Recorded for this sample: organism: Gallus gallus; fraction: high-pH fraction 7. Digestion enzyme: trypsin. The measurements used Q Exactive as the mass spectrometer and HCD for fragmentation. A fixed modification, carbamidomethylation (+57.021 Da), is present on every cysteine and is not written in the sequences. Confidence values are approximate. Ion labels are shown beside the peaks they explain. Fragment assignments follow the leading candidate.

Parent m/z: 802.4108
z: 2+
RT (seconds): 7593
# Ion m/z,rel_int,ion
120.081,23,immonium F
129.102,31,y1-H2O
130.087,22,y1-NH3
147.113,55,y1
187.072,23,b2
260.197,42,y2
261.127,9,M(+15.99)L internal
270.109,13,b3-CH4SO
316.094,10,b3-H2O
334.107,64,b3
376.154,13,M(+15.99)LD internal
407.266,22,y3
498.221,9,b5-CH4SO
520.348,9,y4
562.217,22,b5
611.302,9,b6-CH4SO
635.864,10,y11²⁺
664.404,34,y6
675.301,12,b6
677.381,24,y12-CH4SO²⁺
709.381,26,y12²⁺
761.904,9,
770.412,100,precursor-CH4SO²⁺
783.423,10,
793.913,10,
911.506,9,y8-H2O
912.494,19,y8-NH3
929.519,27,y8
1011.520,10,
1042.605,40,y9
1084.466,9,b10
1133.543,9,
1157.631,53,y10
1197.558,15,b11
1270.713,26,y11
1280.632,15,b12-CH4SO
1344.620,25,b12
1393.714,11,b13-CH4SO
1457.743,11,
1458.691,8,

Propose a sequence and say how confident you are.
GEM(+15.99)LDLQHGSLFLK (prob. 0.99)

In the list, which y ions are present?
y1, y2, y3, y4, y6, y8, y9, y10, y11 and y12.

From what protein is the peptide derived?
L-lactate dehydrogenase B-A chain (ldhba, Q9PVK4, Danio rerio), residues 61 to 74; it is shared, with other genes numbering 1.